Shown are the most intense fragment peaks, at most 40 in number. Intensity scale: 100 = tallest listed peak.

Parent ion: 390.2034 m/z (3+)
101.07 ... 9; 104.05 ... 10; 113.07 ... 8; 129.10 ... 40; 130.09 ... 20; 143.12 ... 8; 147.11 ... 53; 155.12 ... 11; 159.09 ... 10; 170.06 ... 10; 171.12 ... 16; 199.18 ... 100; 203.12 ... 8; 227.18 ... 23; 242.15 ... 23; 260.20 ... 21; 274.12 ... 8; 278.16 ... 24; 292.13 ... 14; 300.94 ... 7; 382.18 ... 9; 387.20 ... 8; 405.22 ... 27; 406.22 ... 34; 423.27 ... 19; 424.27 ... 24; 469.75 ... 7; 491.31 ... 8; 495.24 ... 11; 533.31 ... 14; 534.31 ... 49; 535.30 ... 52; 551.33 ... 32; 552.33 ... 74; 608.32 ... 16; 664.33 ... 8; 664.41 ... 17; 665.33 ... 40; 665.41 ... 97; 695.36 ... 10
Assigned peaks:
147.11  y1+
130.09  y1-NH3+
104.05  immonium M
159.09  immonium W
695.36  y5+
203.12  a2+
469.75  y7++
Hits: {"VMDKFNWTK": "90%"}
Elemental formula: C54H81N13O14S
Calculated mass: 1167.5747 Da
Bond coverage: 3 of 8
Neutral mass: 1167.588 Da
Residues the ladder does not order: V1-M2, D3-K4, F5-T8

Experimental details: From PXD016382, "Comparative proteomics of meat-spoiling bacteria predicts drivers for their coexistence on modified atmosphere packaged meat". Experimental condition: material: bacterial cells; medium: meat simulation medium; time: exponential growth phase. Digested with trypsin. Fragment spectra were generated by HCD and measured on Q Exactive HF-X.